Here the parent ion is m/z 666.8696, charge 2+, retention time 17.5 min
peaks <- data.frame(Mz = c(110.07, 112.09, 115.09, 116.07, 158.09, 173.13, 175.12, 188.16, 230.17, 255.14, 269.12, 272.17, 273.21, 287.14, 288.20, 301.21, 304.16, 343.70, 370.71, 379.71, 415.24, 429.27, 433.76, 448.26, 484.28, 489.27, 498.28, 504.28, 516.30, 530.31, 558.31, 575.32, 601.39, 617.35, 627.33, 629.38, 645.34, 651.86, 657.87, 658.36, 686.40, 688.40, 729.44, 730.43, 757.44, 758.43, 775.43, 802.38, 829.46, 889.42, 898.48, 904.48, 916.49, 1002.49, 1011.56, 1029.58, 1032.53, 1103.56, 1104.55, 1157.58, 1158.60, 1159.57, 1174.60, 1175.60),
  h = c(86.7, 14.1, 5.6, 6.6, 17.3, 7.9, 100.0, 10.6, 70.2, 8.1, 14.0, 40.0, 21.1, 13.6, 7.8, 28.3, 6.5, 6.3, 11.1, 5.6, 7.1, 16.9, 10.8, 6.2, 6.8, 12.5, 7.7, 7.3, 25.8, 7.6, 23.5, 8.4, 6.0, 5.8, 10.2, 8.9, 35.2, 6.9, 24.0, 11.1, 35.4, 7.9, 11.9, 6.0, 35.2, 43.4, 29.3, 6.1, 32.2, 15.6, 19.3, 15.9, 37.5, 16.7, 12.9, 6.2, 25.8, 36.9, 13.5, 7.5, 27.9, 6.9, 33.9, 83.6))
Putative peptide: [TMT6plex]-AQESLASLER
How sure: 99%
Modified residues: a TMT 6/10/11-plex tag on the N-terminus | Chemical formula: C53[13C]4H98N15[15N]O20 | Calculated mass: 1331.7248 Da | Error: -0.1 ppm | Bonds covered: 9 of 9 | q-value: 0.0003 | Source protein: Kinectin (KTN1, Q90631)
Peak annotations:
- R-NH3 immonium, 112.09
- y1-NH3, 158.09
- y1, 175.12
- tag ion, 230.17
- a1, 273.21
- y2-NH3, 287.14
- b1, 301.21
- y2, 304.16
- b2, 429.27
- y4, 504.28
- a3, 530.31
- b3, 558.31
- y5, 575.32
- a4, 617.35
- b4-H2O, 627.33
- b4, 645.34
- prec-H2O²⁺, 657.87
- prec-NH3²⁺, 658.36
- y6, 688.40
- a5, 730.43
- b5, 758.43
- y7, 775.43
- b6, 829.46
- b7-H2O, 898.48
- y8, 904.48
- b7, 916.49
- b8-H2O, 1011.56
- b8, 1029.58
- y9, 1032.53

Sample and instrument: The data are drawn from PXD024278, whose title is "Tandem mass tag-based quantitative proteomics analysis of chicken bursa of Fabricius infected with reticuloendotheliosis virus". The sample was taken from Gallus gallus. The protease here was trypsin. Fragmentation was carried out by HCD, with Q Exactive Plus as the instrument.